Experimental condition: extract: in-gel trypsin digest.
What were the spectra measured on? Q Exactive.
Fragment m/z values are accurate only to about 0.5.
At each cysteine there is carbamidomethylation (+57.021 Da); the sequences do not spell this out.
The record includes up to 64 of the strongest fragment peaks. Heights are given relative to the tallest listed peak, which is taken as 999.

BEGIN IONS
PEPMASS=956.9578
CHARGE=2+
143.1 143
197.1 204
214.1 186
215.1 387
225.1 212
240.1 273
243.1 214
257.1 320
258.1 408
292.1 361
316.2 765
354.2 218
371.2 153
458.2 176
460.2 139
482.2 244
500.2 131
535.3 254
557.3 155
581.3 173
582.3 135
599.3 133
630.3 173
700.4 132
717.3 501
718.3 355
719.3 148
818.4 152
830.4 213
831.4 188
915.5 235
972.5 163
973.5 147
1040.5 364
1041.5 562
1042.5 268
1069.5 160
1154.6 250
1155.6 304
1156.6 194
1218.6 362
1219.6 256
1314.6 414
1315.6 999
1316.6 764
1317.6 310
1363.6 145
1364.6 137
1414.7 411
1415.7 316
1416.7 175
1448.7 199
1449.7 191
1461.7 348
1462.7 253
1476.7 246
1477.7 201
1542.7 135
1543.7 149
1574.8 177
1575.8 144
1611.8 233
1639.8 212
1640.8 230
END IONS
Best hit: not identified
Precursor neutral mass: 1911.901 Da